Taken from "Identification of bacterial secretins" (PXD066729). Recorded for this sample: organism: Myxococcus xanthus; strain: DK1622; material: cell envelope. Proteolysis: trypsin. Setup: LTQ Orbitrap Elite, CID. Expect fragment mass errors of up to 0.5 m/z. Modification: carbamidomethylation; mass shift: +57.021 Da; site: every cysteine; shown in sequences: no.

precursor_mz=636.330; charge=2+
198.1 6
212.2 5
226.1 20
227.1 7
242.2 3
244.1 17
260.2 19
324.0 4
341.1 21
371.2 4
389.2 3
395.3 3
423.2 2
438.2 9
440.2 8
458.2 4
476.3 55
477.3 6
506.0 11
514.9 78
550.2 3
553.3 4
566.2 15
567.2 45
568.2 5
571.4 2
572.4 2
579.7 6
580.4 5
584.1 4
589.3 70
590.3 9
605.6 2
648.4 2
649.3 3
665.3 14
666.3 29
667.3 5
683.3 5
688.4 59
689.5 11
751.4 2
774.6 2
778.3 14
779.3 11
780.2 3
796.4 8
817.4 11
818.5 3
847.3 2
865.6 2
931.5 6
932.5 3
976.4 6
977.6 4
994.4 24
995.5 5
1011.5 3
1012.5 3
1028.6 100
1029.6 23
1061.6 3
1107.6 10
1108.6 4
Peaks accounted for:
260.2,y2 +IK
389.2,y3 +E
476.3,y4 +S
589.3,y5 +I
688.4,y6 +V
817.4,y7 +E
931.5,y8 +N
1028.6,y9 +P
514.9,y9^2
244.1,b2 +QD
341.1,b3 +P
584.1,b5 +NE
683.3,b6 +V
796.4,b7 +I
1012.5,b9 +SE
242.2,y2-18
371.2,y3-18
458.2,y4-18
571.4,y5-18
1011.5,y9-17
226.1,b2-18
324.0,b3-17
438.2,b4-17
566.2,b5-18
567.2,b5-17
665.3,b6-18
666.3,b6-17
778.3,b7-18
994.4,b9-18
1107.6,b10-18
477.3,y4+i
568.2,b5-17+i
590.3,y5+i
667.3,b6-17+i
689.5,y6+i
818.5,y7+i
932.5,y8+i
1029.6,y9+i
Matches:
1. QDPNEVISEIK (0.99)
Modifications: none; Molecular formula: C54H90N14O21; Monoisotopic mass: 1270.6405 Da; Explained intensity: 86%; Protein match: Protein transporter, outer bacterial membrane secretin (Secretin) family (MXAN_3106, Q1D7R4)